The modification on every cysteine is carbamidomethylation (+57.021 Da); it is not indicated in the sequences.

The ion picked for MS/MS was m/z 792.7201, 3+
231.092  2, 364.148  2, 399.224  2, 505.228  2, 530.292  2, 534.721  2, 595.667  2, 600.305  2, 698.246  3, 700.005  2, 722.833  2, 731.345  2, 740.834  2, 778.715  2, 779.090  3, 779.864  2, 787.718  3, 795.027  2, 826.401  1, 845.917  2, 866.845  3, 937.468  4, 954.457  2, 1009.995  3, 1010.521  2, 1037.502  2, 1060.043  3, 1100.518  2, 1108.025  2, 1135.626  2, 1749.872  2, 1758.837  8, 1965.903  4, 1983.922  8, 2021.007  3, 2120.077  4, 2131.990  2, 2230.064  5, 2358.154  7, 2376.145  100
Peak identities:
- y13^2+, 731.345
- y14^2+ +P, 779.864
- y16 +SI, 1758.837
- y18^2+ +FL, 1009.995
- b4, 505.228
- b18, 1983.922
- b20 +FV, 2230.064
- y13-NH3^2+, 722.833
- b5-H2O, 600.305
- b18-H2O, 1965.903
- parent, 2376.145
Matches:
- EEVFLSIPCVLGQSGITDFVK with a calcium ion in place of two protons (+37.947 Da); the site is not settled - 40%

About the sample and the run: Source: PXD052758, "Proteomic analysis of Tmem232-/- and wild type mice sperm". organism=Mus musculus. The sample: material: sperm from caudal epididymis; time: 8 weeks old; multiplexed genotypes: Tmem232 knockout and wild type. The peptides come from proteins digested with trypsin. The mass spectrometer was timsTOF Pro. Fragments with a clear isotope pattern were recalculated as singly charged ions.